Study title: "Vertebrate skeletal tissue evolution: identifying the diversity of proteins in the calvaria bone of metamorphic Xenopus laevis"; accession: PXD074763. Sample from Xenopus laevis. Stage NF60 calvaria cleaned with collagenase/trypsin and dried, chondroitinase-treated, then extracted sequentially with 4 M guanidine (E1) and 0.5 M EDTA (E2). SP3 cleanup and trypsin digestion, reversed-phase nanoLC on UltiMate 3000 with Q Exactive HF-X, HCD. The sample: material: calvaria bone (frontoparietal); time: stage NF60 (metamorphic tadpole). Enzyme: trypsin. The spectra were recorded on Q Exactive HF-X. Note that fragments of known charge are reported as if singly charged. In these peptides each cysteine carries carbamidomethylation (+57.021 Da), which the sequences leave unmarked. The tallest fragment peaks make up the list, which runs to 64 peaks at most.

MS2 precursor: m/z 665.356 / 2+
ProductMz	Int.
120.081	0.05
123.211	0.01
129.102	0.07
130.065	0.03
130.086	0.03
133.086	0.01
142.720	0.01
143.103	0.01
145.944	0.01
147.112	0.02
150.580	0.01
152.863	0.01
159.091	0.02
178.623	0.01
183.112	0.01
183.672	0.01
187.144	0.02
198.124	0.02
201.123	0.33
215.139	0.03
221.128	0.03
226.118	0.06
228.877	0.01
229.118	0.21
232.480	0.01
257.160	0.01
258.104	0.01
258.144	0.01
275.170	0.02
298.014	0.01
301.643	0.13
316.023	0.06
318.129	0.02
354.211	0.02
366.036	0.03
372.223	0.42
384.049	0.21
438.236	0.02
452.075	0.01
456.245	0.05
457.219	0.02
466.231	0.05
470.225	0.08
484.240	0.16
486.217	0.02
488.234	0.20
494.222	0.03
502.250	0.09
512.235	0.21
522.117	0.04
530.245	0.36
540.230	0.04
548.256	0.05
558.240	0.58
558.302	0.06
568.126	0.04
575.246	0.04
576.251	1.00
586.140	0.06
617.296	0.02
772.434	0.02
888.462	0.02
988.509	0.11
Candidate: DLLTDTLWPQK
Estimated confidence: 98%
Mods: none; Calculated mass: 1328.6976 Da; Explained intensity: 26%; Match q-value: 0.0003; Observed mass: 1328.697 Da; Stretches of unproven order: D1-L2, T4-D5, T6-L7
Fragment matches:
* 129.102 = y1-H2O
* 130.086 = y1-NH3
* 147.112 = y1
* 159.091 = imm(W)
* 201.123 = a2
* 229.118 = b2
* 257.160 = y2-H2O
* 258.144 = y2-NH3
* 275.170 = y2
* 318.129 = int. TDT
* 354.211 = y3-H2O
* 372.223 = y3
* 558.302 = y4
* 772.434 = y6
* 988.509 = y8